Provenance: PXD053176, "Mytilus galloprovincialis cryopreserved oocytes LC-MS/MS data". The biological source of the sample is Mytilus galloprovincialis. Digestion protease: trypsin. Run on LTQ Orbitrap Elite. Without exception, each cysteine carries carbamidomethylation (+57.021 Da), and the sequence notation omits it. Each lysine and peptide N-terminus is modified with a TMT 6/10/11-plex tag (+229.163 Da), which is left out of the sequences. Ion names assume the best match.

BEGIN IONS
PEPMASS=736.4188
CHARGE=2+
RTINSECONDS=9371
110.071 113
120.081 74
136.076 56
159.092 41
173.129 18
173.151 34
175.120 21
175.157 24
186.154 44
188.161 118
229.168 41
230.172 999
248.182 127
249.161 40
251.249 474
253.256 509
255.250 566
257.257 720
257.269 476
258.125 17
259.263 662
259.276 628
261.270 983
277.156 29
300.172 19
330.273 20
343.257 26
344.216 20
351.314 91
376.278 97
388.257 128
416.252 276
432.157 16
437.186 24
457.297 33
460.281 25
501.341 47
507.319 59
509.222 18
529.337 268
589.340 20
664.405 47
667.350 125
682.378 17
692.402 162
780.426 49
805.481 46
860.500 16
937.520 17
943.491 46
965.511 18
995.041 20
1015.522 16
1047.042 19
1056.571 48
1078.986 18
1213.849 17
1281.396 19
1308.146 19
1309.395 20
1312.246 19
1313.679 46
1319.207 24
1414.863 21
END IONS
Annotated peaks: 376.278 is y1 +K, 507.319 is y2 +M, 667.350 is y3 +C, 780.426 is y4 +L, 943.491 is y5 +Y, 1056.571 is y6 +L, 416.252 is b1 +W, 529.337 is b2 +L, 692.402 is b3 +Y, 805.481 is b4 +L, 965.511 is b5 +C, 388.257 is a1, 501.341 is a2, 664.405 is a3, 937.520 is a5, 136.076 is imm Y, 159.092 is imm W, 230.172 is intact tag
Best match: WLYLCMK [0.99]
Mods: only the fixed ones; Precursor mass error: +6.6 ppm; Bond coverage: 6 of 6; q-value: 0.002; Neutral mass: 1470.823 Da; Order not fixed by the main ion series: none